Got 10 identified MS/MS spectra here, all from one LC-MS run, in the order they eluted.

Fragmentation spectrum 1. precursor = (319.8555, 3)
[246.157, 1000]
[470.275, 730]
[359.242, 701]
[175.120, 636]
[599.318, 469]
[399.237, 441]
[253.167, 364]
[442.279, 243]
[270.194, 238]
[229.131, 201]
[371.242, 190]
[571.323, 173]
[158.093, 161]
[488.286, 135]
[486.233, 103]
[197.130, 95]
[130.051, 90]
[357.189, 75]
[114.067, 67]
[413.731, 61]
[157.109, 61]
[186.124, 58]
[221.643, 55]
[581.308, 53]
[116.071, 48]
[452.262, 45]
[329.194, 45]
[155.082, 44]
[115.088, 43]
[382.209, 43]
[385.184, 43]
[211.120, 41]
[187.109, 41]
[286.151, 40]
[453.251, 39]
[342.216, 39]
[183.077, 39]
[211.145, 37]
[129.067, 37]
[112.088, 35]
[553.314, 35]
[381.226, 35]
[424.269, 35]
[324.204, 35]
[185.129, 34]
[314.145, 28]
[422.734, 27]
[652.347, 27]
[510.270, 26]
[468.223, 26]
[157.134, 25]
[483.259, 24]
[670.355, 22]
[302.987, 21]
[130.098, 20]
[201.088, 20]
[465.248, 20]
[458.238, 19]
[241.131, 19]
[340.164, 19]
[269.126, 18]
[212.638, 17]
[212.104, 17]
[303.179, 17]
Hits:
  LREAEIAR	99%
Assigned peaks: {"112.088": "R-17 immonium", "157.109": "y(1)-18", "157.134": "int(IA-28)", "158.093": "y(1)-17", "175.120": "y(1)", "183.077": "int(EA-18)", "185.129": "int(IA)", "201.088": "int(EA)", "229.131": "y(2)-17", "246.157": "y(2)", "253.167": "b(2)-17", "270.194": "b(2)", "286.151": "int(RE)", "342.216": "y(3)-17", "357.189": "int(REA)", "359.242": "y(3)", "371.242": "a(3)", "381.226": "b(3)-18", "382.209": "b(3)-17", "399.237": "b(3)", "413.731": "y(7)-18^2+", "422.734": "y(7)^2+", "442.279": "a(4)", "452.262": "b(4)-18", "453.251": "b(4)-17", "470.275": "b(4)", "486.233": "int(REAE)", "488.286": "y(4)", "571.323": "a(5)", "581.308": "b(5)-18", "599.318": "b(5)", "670.355": "y(6)-18"}

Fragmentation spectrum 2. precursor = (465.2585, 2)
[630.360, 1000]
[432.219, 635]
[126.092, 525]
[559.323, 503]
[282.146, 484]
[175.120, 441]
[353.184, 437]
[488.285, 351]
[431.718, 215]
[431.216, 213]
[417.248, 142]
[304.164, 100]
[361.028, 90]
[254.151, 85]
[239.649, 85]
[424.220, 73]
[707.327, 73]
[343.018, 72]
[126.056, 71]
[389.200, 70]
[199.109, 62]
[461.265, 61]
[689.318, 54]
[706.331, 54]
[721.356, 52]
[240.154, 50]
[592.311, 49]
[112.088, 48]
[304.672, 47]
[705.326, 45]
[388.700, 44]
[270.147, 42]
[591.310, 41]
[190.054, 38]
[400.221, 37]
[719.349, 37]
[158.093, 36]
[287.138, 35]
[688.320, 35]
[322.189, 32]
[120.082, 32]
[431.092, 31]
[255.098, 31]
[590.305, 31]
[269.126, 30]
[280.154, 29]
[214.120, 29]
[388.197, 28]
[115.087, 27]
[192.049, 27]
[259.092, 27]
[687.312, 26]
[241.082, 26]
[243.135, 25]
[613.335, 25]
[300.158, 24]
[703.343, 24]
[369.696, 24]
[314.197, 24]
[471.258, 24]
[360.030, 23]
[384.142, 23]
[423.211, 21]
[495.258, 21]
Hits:
  (+42.01)-EKAAALER	98%
Assigned peaks: {"112.088": "R-17 immonium", "158.093": "y(1)-17", "175.120": "y(1)", "214.120": "int(AAA)", "243.135": "int(LE)", "282.146": "b(2)-18", "287.138": "y(2)-17", "300.158": "b(2)", "304.164": "y(2)", "304.672": "b(6)-18^2+", "353.184": "b(3)-18", "400.221": "y(3)-17", "417.248": "y(3)", "424.220": "b(4)-18", "471.258": "y(4)-17", "488.285": "y(4)", "495.258": "b(5)-18", "559.323": "y(5)", "613.335": "y(6)-17", "630.360": "y(6)"}

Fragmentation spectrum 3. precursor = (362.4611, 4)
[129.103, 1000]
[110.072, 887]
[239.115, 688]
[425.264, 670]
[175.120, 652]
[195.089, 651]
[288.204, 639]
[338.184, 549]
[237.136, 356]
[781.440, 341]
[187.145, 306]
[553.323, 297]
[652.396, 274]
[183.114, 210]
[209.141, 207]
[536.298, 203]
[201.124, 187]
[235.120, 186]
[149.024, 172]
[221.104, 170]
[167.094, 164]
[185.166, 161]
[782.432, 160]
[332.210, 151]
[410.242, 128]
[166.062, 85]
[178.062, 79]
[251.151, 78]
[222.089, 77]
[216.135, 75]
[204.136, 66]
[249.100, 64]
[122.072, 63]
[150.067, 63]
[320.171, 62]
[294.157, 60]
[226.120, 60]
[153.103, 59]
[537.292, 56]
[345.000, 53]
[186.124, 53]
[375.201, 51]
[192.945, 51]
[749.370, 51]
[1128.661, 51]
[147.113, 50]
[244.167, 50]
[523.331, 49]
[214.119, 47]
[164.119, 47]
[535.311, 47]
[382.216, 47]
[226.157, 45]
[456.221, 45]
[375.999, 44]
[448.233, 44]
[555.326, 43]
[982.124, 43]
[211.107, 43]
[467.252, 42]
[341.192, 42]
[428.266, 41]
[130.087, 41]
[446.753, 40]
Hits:
  THVLSKEVQHLR	99%
Assigned peaks: {"110.072": "H immonium", "175.120": "y(1)", "183.114": "int(LS-18)", "201.124": "int(LS)", "209.141": "int(HV-28)", "216.135": "int(SK)", "221.104": "b(2)-18", "237.136": "int(HV)", "239.115": "b(2)", "251.151": "int(HL)", "288.204": "y(2)", "320.171": "b(3)-18", "338.184": "b(3)", "382.216": "y(6)-18^2+", "425.264": "y(3)", "446.753": "y(7)-17^2+", "535.311": "y(4)-18", "536.298": "y(4)-17", "553.323": "y(4)", "555.326": "y(9)^2+", "652.396": "y(5)", "781.440": "y(6)"}

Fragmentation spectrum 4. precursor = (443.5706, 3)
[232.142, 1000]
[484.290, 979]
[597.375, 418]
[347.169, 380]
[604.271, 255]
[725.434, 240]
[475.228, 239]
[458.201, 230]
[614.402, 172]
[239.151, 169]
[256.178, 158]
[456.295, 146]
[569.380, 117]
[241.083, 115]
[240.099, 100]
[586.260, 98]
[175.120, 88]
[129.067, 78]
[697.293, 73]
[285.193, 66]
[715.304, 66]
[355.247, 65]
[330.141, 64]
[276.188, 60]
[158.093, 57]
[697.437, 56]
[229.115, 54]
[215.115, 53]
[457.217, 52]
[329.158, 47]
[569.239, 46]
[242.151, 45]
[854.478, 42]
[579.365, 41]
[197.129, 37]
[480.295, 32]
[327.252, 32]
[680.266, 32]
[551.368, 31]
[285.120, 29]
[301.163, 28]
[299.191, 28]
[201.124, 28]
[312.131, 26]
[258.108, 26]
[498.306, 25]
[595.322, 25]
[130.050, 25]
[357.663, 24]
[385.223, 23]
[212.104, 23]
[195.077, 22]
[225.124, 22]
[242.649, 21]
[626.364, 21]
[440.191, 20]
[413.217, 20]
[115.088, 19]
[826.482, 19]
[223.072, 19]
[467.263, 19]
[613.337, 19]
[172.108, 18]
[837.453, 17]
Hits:
  VRVELQEQN(+0.98)GR	99%
Assigned peaks: {"158.093": "y(1)-17", "175.120": "y(1)", "215.115": "y(2)-17", "232.142": "y(2)", "239.151": "b(2)-17", "240.099": "int(QE-18)", "242.151": "int(LQ)", "242.649": "b(4)^2+", "256.178": "b(2)", "258.108": "int(QE)", "299.191": "b(5)^2+", "327.252": "a(3)", "329.158": "y(3)-18", "330.141": "y(3)-17", "347.169": "y(3)", "355.247": "b(3)", "357.663": "y(6)-18^2+", "385.223": "int(RVE)", "456.295": "a(4)", "457.217": "y(4)-18", "458.201": "y(4)-17", "467.263": "b(4)-17", "475.228": "y(4)", "484.290": "b(4)", "498.306": "int(RVEL)", "569.380": "a(5)", "579.365": "b(5)-18", "586.260": "y(5)-18", "597.375": "b(5)", "604.271": "y(5)", "697.437": "a(6)", "715.304": "y(6)-17", "725.434": "b(6)", "826.482": "a(7)", "837.453": "b(7)-17", "854.478": "b(7)"}

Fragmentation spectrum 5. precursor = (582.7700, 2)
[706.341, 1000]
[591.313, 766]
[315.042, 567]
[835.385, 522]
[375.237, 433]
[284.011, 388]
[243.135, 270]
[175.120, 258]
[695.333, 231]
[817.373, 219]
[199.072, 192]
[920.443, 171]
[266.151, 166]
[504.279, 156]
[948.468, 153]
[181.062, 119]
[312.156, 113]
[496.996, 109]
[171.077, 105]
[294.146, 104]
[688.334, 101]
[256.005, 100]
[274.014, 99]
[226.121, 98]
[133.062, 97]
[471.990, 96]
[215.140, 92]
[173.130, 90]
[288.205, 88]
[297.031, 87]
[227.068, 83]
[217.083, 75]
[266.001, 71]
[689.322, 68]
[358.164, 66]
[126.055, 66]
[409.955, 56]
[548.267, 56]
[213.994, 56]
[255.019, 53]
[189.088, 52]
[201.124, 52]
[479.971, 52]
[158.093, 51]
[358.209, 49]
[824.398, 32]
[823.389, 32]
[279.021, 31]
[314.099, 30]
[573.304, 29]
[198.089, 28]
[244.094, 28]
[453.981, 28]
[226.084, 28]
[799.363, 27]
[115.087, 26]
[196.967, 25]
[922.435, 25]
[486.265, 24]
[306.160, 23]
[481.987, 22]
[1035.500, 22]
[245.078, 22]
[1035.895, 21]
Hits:
  Q(+0.98)SLEDSESLR	90%
Assigned peaks: {"158.093": "y(1)-17", "173.130": "int(SL-28)", "175.120": "y(1)", "189.088": "a(2)", "199.072": "b(2)-18", "201.124": "int(SL)", "215.140": "int(LE-28)", "217.083": "b(2)", "227.068": "int(ED-18)", "243.135": "int(LE)", "245.078": "int(ED)", "288.205": "y(2)", "312.156": "b(3)-18", "358.164": "int(LED)", "358.209": "y(3)-17", "375.237": "y(3)", "486.265": "y(4)-18", "504.279": "y(4)", "573.304": "y(5)-18", "591.313": "y(5)", "688.334": "y(6)-18", "706.341": "y(6)", "817.373": "y(7)-18", "835.385": "y(7)", "948.468": "y(8)", "1035.500": "y(9)"}

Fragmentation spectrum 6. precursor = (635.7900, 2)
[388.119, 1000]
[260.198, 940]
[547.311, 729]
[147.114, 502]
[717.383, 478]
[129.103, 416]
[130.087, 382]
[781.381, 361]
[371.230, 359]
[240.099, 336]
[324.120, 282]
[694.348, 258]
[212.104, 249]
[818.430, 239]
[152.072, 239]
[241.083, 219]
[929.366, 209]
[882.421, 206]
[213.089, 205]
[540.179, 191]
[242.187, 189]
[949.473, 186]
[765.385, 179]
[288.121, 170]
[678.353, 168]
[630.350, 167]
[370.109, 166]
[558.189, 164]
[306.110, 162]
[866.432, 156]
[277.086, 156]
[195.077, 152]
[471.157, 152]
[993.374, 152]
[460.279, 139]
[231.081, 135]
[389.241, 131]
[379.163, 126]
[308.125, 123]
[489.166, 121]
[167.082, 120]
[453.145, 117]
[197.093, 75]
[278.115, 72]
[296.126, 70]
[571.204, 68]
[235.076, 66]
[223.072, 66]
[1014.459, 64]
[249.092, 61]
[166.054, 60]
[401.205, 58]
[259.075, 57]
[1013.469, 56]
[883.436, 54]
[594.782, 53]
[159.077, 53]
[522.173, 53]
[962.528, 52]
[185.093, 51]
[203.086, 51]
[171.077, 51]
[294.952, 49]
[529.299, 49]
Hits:
  QEM(+15.99)TSMSAELK	99%
Assigned peaks: {"129.103": "y(1)-18", "130.087": "y(1)-17", "147.114": "y(1)", "159.077": "int(SA)", "231.081": "int(M(+15.99)T-18)", "240.099": "b(2)-18", "241.083": "b(2)-17", "242.187": "y(2)-18", "249.092": "int(M(+15.99)T)", "259.075": "int(EM(+15.99)-18)", "260.198": "y(2)", "277.086": "int(EM(+15.99))", "288.121": "int(SAE)", "371.230": "y(3)-18", "388.119": "b(3)-17", "389.241": "y(3)", "401.205": "int(SAEL)", "460.279": "y(4)", "489.166": "b(4)-17", "529.299": "y(5)-18", "547.311": "y(5)", "678.353": "y(6)", "765.385": "y(7)", "866.432": "y(8)", "949.473": "y(9)-64", "993.374": "b(9)-18", "1013.469": "y(9)"}

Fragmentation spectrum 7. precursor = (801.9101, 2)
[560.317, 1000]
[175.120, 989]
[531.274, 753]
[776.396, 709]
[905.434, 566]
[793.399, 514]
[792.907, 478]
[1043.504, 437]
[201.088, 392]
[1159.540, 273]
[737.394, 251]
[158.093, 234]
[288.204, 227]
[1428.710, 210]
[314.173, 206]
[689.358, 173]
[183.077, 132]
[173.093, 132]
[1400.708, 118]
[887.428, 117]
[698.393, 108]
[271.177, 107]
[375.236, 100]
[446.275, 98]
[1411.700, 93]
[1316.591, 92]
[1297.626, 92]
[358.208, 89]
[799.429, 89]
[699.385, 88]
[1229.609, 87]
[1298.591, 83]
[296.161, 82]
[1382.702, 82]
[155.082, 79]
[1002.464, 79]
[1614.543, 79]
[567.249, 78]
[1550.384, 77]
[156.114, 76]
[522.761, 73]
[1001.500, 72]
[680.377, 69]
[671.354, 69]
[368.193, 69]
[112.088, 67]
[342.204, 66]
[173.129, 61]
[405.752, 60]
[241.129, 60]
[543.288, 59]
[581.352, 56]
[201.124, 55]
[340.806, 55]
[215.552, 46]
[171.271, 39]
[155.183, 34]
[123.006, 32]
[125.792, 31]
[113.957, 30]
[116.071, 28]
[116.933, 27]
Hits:
  EALLDRESENASLR	99%
Assigned peaks: {"112.088": "R-17 immonium", "158.093": "y(1)-17", "173.093": "a(2)", "173.129": "int(SL-28)", "175.120": "y(1)", "183.077": "b(2)-18", "201.088": "b(2)", "201.124": "int(SL)", "271.177": "y(2)-17", "288.204": "y(2)", "296.161": "b(3)-18", "314.173": "b(3)", "342.204": "int(LLD)", "358.208": "y(3)-17", "375.236": "y(3)", "446.275": "y(4)", "522.761": "y(9)-17^2+", "531.274": "y(9)^2+", "543.288": "y(5)-17", "560.317": "y(5)", "671.354": "y(6)-18", "680.377": "b(6)-18", "689.358": "y(6)", "698.393": "b(6)", "737.394": "y(13)^2+", "776.396": "y(7)", "792.907": "precursor-18^2+", "793.399": "precursor-17^2+", "887.428": "y(8)-18", "905.434": "y(8)", "1043.504": "b(9)", "1159.540": "y(10)-17", "1297.626": "b(12)-18", "1298.591": "b(12)-17", "1400.708": "a(13)", "1428.710": "b(13)"}

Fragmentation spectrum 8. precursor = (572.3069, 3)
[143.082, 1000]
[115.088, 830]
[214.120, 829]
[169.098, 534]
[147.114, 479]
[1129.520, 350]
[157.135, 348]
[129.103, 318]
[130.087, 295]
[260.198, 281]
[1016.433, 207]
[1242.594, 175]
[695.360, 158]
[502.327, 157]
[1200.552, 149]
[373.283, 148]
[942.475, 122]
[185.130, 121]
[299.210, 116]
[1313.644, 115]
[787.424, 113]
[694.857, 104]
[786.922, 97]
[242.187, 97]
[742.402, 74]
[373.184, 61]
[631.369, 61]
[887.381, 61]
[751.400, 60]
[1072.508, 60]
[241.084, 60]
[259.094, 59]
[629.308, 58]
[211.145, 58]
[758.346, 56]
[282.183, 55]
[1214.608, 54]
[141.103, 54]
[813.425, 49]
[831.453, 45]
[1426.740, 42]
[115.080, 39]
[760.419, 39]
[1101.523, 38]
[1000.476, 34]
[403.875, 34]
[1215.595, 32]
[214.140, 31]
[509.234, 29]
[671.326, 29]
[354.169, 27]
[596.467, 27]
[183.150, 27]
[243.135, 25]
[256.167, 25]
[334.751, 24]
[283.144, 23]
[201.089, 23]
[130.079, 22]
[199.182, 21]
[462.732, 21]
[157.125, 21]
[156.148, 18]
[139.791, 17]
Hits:
  AAALSERGQAEEELIK	99%
Assigned peaks: {"115.088": "a(2)", "129.103": "y(1)-18", "130.087": "y(1)-17", "143.082": "b(2)", "147.114": "y(1)", "157.135": "int(AL-28)", "185.130": "int(AL)", "201.089": "int(AE)", "214.120": "b(3)", "241.084": "int(EE-18)", "242.187": "y(2)-18", "243.135": "int(EL)", "256.167": "int(AAL)", "259.094": "int(EE)", "260.198": "y(2)", "373.184": "int(SER)", "373.283": "y(3)", "502.327": "y(4)", "631.369": "y(5)", "694.857": "y(12)^2+", "695.360": "y(12)^2+ isotope", "742.402": "y(6)-18", "751.400": "y(13)^2+", "760.419": "y(6)", "786.922": "y(14)^2+", "787.424": "y(14)^2+ isotope", "831.453": "y(7)", "942.475": "y(8)-17"}

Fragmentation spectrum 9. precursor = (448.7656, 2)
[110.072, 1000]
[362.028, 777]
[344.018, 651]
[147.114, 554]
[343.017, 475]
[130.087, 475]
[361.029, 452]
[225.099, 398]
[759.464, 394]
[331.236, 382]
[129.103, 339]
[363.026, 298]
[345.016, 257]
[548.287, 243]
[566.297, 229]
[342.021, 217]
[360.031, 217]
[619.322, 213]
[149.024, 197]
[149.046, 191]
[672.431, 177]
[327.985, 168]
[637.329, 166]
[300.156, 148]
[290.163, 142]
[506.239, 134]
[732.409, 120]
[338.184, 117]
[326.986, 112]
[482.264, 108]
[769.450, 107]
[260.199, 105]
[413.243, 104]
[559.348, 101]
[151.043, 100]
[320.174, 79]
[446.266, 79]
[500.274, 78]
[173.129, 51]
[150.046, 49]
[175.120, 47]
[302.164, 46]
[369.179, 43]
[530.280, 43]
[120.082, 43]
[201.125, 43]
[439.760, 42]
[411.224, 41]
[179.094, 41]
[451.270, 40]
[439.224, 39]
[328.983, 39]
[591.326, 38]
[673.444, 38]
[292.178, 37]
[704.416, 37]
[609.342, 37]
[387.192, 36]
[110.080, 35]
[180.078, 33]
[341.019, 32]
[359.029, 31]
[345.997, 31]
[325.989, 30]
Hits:
  HSIIN(+0.98)ALK	99%
Assigned peaks: {"110.072": "H immonium", "129.103": "y(1)-18", "130.087": "y(1)-17", "147.114": "y(1)", "173.129": "int(SI-28)", "201.125": "int(SI)", "225.099": "b(2)", "260.199": "y(2)", "300.156": "int(IN(+0.98)A)", "320.174": "b(3)-18", "331.236": "y(3)", "338.184": "b(3)", "413.243": "int(IIN(+0.98)A)", "439.760": "precursor-18^2+", "446.266": "y(4)", "451.270": "b(4)", "548.287": "b(5)-18", "559.348": "y(5)", "566.297": "b(5)", "609.342": "a(6)", "619.322": "b(6)-18", "637.329": "b(6)", "672.431": "y(6)", "732.409": "b(7)-18", "759.464": "y(7)"}

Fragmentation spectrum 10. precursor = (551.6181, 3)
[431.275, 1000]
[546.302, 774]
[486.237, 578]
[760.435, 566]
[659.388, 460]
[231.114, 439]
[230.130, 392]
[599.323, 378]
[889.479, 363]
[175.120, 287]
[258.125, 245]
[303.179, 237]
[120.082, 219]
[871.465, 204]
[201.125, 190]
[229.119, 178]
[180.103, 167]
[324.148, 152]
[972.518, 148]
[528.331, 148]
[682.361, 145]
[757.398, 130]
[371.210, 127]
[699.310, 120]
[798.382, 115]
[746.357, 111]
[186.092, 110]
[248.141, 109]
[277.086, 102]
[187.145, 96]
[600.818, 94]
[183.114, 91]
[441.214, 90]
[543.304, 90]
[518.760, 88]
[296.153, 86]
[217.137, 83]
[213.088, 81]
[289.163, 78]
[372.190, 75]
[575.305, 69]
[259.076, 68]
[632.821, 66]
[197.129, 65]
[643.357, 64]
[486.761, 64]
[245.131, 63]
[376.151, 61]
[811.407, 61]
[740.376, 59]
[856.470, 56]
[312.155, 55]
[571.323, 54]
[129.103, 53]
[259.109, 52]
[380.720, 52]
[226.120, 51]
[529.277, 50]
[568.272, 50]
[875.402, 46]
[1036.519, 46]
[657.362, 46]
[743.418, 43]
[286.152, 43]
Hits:
  QFLDLM(+15.99)ETIDKQR	99%
Assigned peaks: {"120.082": "F immonium", "175.120": "y(1)", "201.125": "int(LD-28)", "229.119": "int(LD)", "248.141": "a(2)", "258.125": "b(2)-18", "259.076": "int(M(+15.99)E-18)", "259.109": "b(2)-17", "277.086": "int(M(+15.99)E)", "286.152": "y(2)-17", "303.179": "y(2)", "371.210": "b(3)-18", "372.190": "b(3)-17", "380.720": "y(6)^2+", "431.275": "y(3)", "486.237": "b(4)-18", "486.761": "y(8)-64^2+", "518.760": "y(8)^2+", "529.277": "y(4)-17", "543.304": "y(9)-64^2+", "546.302": "y(4)", "575.305": "y(9)^2+", "599.323": "b(5)-18", "600.818": "y(10)-64^2+", "632.821": "y(10)^2+", "659.388": "y(5)", "746.357": "b(6)-18", "760.435": "y(6)", "871.465": "y(7)-18", "875.402": "b(7)-18", "889.479": "y(7)", "972.518": "y(8)-64", "1036.519": "y(8)"}

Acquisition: Source organism: Homo sapiens. Cleaved with trypsin. Fragmentation mode: HCD.